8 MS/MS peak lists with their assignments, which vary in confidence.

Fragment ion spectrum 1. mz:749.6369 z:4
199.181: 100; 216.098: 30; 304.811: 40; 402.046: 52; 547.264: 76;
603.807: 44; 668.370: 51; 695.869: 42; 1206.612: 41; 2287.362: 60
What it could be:
  LIDYQLIDSTEELAAILGC[+71.0371]GHPSSIHK selected as M+1 (60%)
Fragment assignments: {"a2": 199.18, "y10++": 547.26, "y11++": 603.81, "y6": 668.37, "y13++": 695.87, "y11": 1206.61}

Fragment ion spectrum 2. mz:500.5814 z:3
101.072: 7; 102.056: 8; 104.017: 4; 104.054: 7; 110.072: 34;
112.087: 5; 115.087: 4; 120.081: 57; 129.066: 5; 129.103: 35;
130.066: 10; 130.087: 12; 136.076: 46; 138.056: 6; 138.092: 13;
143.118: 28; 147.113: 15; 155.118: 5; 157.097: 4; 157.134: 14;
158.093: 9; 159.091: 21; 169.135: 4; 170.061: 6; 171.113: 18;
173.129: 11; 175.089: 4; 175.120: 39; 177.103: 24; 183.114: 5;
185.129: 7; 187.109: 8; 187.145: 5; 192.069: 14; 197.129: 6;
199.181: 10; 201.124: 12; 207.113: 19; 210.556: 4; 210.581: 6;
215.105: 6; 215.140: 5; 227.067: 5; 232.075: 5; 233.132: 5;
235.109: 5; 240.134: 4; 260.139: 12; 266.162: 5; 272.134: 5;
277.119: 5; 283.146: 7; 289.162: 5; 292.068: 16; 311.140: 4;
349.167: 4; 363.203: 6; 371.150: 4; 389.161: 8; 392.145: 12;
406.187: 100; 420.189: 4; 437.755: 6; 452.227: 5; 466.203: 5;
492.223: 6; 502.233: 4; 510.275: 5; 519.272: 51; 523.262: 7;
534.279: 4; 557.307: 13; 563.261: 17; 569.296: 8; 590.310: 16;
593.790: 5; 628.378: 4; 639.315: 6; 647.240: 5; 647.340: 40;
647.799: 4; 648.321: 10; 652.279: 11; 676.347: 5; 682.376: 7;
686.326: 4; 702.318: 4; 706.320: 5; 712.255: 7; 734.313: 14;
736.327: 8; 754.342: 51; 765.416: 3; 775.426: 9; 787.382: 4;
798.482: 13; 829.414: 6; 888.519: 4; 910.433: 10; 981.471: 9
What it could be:
  KAYFEDVGALGC[+71.0371]R (90%)
Fragment assignments: {"internal GA-CO": 101.07, "Imm-E": 102.06, "Imm-R-NH3": 112.09, "Imm-F": 120.08, "internal GA": 129.07, "internal VG-CO": 129.10, "Imm-Y": 136.08, "internal LG-CO": 143.12, "internal VG": 157.10, "internal AL-CO": 157.13, "y1-NH3": 158.09, "internal LG": 171.11, "y2++": 175.09, "y1": 175.12, "b2-NH3": 183.11, "internal AL": 185.13, "internal DV-CO": 187.11, "internal AY-CO": 207.11, "internal DV": 215.11, "internal GC[+71.0371]": 232.08, "internal AY": 235.11, "y4++": 260.14, "internal FE": 277.12, "internal YF-CO": 283.15, "internal YF": 311.14, "y2": 349.17, "b3": 363.20, "y3-NH3": 389.16, "internal FED": 392.15, "y3": 406.19, "b4": 510.28, "y4": 519.27, "y5": 590.31, "b5": 639.32, "y12++": 686.33, "b6-H2O": 736.33, "b6": 754.34, "b8": 910.43, "b9": 981.47}

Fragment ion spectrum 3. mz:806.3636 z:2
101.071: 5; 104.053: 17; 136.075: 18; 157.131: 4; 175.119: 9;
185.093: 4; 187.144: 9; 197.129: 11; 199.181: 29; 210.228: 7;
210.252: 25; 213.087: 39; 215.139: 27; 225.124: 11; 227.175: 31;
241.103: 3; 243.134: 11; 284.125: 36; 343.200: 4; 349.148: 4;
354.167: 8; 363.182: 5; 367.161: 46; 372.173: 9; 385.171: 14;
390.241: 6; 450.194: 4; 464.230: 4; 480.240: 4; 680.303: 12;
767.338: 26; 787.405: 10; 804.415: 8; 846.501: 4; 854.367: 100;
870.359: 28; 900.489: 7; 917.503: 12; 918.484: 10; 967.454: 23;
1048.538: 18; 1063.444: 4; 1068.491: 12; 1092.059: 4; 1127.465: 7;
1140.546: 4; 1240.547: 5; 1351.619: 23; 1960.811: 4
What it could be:
  LM[Oxidation]PDATISSSETGMR (90%)
Monoisotopic mass: 1610.7280 Da
Fragment assignments: {"Imm-M": 104.05, "y1": 175.12, "b2-CH4SO": 197.13, "internal PDA": 284.13, "y3": 363.18, "internal PDAT": 385.17, "y4": 464.23, "y6": 680.30, "y7": 767.34, "y8": 854.37, "y9": 967.45, "y10": 1068.49, "y13": 1351.62}

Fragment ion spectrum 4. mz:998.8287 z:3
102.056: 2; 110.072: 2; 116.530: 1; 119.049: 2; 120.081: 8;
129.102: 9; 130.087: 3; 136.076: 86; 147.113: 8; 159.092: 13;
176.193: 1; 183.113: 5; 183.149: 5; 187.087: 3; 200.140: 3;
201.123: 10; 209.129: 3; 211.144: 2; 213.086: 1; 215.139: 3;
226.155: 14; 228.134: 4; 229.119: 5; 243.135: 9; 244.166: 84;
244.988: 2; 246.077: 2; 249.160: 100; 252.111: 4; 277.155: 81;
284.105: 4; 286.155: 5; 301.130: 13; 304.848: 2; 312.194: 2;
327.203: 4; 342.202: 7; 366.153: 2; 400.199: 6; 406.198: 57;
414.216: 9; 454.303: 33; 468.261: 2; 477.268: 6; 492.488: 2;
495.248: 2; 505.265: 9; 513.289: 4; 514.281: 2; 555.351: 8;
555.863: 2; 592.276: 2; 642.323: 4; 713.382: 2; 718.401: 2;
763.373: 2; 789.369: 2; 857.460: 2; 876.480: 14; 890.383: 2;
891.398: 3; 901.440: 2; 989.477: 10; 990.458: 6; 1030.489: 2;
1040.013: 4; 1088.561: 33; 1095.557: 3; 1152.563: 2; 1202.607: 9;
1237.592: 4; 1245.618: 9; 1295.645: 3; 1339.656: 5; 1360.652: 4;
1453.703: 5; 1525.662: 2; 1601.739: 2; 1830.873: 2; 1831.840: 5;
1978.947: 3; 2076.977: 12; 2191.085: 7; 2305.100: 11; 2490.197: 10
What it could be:
  YLEVWNLVFSE[Methyl]FNHNPDGTYTPLPK (85%)
Monoisotopic mass: 2993.4600 Da
Fragment assignments: {"Imm-E": 102.06, "Imm-H": 110.07, "Imm-F": 120.08, "y1-H2O": 129.10, "y1-NH3": 130.09, "Imm-Y": 136.08, "y1": 147.11, "Imm-W": 159.09, "internal PL-CO": 183.15, "internal NL-CO": 200.14, "internal EV-CO": 201.12, "internal PL": 211.14, "internal PD": 213.09, "internal LE-CO": 215.14, "y2-H2O": 226.16, "internal NL": 228.13, "internal EV": 229.12, "internal LE": 243.14, "y2": 244.17, "a2": 249.16, "internal NH": 252.11, "b2": 277.16, "internal VW": 286.16, "internal WN": 301.13, "internal TPL": 312.19, "internal NLV": 327.20, "internal LEV": 342.20, "internal NHN": 366.15, "internal VWN": 400.20, "b3": 406.20, "internal WNL": 414.22, "y4": 454.30, "a4": 477.27, "b4": 505.27, "y5": 555.35, "y6": 718.40, "y8": 876.48, "b7-NH3": 901.44, "y17++": 989.48, "y18-NH3++": 1030.49, "y10": 1088.56, "y19++": 1095.56, "y20++": 1152.56, "y11": 1202.61, "y21++": 1245.62, "y12": 1339.66, "y13": 1453.70, "y16": 1830.87, "y18": 2076.98, "y21": 2490.20}

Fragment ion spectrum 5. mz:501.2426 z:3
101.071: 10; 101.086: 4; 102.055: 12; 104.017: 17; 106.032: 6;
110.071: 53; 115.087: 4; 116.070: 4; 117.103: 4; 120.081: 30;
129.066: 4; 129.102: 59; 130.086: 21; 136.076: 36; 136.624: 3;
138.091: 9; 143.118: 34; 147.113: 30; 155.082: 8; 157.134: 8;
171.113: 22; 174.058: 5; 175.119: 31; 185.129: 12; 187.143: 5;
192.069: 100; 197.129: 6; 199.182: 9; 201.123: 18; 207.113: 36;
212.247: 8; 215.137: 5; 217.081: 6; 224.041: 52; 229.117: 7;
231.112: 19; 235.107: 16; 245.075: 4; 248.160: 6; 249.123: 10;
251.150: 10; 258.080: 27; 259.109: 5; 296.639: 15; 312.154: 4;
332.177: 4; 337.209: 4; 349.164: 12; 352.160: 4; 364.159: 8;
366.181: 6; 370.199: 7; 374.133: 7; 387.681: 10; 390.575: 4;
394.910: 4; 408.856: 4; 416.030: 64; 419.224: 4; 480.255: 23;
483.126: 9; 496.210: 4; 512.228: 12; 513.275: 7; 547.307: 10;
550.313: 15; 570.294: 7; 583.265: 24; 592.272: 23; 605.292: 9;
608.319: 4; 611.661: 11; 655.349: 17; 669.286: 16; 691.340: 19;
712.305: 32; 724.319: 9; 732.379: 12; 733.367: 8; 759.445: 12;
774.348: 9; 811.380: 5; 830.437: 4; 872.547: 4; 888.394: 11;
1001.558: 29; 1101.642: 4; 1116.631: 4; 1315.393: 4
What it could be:
  PEHIDVVEAYC[+71.0371]R (90%)
Fragment assignments: {"Imm-E": 102.06, "Imm-H": 110.07, "Imm-Y": 136.08, "y1": 175.12, "b5++": 296.64, "y2": 349.16, "b3": 364.16, "y3": 512.23, "y4": 583.27, "b5": 592.27, "b6": 691.34, "y5": 712.31, "y6": 811.38}

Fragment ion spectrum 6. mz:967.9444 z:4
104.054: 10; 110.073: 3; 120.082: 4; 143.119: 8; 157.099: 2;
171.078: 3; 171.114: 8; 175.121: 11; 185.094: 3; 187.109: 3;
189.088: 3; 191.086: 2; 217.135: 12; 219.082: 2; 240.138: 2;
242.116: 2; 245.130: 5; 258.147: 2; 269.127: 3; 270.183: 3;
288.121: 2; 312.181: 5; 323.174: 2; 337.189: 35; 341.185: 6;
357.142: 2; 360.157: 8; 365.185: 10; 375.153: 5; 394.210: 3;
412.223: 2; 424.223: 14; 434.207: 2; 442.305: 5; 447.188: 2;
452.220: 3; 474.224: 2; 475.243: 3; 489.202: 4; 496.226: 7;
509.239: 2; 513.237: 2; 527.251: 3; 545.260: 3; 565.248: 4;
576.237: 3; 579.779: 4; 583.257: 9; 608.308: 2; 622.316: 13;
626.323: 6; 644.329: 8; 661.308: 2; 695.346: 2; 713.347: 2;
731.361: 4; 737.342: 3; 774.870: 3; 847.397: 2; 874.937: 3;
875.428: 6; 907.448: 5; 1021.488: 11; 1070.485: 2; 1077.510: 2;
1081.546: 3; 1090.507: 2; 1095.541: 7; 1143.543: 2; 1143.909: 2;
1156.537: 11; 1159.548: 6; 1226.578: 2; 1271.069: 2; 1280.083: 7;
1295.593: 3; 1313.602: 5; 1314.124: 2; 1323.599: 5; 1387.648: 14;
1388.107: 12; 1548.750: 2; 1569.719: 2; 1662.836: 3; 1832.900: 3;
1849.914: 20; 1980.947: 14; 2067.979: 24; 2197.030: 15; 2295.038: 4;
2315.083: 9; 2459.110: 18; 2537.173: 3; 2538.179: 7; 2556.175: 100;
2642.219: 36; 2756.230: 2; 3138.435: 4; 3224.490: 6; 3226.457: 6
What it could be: not identified

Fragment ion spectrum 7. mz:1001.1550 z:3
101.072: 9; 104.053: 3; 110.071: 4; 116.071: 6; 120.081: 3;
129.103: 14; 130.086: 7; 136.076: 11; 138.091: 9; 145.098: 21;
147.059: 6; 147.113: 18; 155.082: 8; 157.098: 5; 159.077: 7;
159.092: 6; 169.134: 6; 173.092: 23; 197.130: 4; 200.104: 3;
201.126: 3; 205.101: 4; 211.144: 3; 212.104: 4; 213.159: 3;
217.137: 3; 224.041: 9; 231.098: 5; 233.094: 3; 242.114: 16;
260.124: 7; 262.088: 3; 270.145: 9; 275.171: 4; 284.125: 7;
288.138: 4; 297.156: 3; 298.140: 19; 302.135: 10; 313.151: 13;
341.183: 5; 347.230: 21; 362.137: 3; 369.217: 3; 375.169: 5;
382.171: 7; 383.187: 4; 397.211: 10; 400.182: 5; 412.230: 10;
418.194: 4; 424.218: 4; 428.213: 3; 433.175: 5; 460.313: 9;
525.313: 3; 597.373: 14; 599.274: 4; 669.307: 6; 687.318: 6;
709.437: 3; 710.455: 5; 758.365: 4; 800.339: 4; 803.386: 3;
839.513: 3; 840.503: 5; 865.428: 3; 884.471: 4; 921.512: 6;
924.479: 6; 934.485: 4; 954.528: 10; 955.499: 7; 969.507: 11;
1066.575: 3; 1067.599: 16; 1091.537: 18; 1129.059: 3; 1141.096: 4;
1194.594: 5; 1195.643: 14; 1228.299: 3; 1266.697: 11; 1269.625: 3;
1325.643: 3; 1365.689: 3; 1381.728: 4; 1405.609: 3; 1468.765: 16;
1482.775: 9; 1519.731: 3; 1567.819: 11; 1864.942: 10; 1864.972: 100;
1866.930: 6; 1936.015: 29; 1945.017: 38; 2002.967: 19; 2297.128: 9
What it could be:
  TASASC[+71.0371]LMTEAPGE[+14.0157]VSDAQLDELHLSIK (40%)
Fragment assignments: {"Imm-Q": 101.07, "Imm-M": 104.05, "Imm-H": 110.07, "y1-H2O": 129.10, "y1-NH3": 130.09, "a2": 145.10, "y1": 147.11, "b2-H2O": 155.08, "internal AS": 159.08, "b2": 173.09, "internal AQ": 200.10, "internal LS": 201.13, "internal MT-CO": 205.10, "internal TE": 231.10, "internal MT": 233.09, "b3-H2O": 242.11, "b3": 260.12, "internal SC[+71.0371]": 262.09, "internal TEA-H2O": 284.13, "internal C[+71.0371]L": 288.14, "internal EAP": 298.14, "internal TEA": 302.14, "b4-H2O": 313.15, "y3": 347.23, "internal MTE": 362.14, "internal SC[+71.0371]L": 375.17, "internal PGE[+14.0157]V": 397.21, "b5-H2O": 400.18, "b5": 418.19, "internal DAQL": 428.21, "internal MTEA": 433.18, "y4": 460.31, "y9-H2O++": 525.31, "y5": 597.37, "b7-H2O": 687.32, "y6": 710.46, "y7": 839.51, "y16++": 884.47, "y17-NH3++": 924.48, "y8": 954.53, "y9": 1067.60, "y11": 1266.70, "y12": 1381.73, "y13": 1468.77, "y14": 1567.82, "y17": 1864.97, "y18": 1936.02, "y21": 2297.13}

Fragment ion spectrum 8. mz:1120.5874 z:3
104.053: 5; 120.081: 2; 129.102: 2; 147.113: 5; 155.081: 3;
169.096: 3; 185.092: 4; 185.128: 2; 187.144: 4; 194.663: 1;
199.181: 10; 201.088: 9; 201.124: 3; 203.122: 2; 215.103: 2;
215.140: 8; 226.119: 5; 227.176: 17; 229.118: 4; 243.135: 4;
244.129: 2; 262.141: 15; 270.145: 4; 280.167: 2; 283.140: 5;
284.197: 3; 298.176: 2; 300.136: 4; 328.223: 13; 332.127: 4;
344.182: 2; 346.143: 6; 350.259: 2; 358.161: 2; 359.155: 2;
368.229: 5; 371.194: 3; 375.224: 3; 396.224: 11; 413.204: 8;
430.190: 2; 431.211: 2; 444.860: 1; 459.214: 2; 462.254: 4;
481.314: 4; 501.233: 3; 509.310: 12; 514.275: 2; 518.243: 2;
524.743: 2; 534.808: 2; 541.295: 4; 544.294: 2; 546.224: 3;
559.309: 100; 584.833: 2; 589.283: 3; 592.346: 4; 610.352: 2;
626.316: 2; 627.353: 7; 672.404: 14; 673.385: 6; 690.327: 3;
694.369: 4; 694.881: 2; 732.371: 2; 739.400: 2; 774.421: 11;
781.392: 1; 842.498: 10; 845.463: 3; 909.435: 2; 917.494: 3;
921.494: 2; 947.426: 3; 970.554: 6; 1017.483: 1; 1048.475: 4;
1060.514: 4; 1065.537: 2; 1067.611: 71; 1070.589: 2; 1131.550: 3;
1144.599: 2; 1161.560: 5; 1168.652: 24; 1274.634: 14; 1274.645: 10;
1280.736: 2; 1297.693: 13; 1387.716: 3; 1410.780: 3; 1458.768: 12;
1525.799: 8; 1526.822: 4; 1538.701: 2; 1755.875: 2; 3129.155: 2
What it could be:
  IITPAMFAATADAIAEM[Oxidation]VDLETPGAGLLPSIDK selected as M+1 (99%)
Monoisotopic mass: 3357.7088 Da
Fragment assignments: {"Imm-M": 104.05, "Imm-F": 120.08, "y1-H2O": 129.10, "y1": 147.11, "internal PG": 155.08, "internal PA": 169.10, "internal PS": 185.09, "internal AI": 185.13, "internal IT-CO": 187.14, "a2": 199.18, "internal AE": 201.09, "internal SI": 201.12, "internal VD": 215.10, "internal IT": 215.14, "internal PGA": 226.12, "b2": 227.18, "internal DL": 229.12, "internal LE": 243.14, "y2-H2O": 244.13, "y2": 262.14, "internal TPA": 270.15, "internal LPS-H2O": 280.17, "internal PGAG": 283.14, "internal GLL": 284.20, "internal LPS": 298.18, "internal PAM": 300.14, "b3": 328.22, "internal LET": 344.18, "internal DLE": 358.16, "internal ATAD": 359.16, "internal ADAI": 371.19, "y3": 375.22, "internal PGAGL": 396.22, "internal PSID": 413.20, "y4": 462.25, "internal PGAGLL": 509.31, "internal PAMFA": 518.24, "y5-H2O": 541.30, "y5": 559.31, "y12++": 584.83, "internal PAMFAA": 589.28, "b6": 627.35, "b7": 774.42, "y8": 842.50, "b8": 845.46, "y10": 970.55, "y11": 1067.61, "y12": 1168.65, "b13": 1274.65, "y13": 1297.69, "b14": 1387.72, "y14": 1410.78, "b15": 1458.77, "y15": 1525.80}

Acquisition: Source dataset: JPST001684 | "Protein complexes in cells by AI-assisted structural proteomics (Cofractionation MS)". The sample originates from Bacillus subtilis subsp. subtilis str. 168. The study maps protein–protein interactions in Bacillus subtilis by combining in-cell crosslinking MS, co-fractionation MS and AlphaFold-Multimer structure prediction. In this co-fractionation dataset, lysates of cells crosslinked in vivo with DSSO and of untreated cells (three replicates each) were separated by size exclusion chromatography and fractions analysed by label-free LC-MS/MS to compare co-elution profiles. Digestion enzyme: trypsin. These spectra were measured on Q Exactive.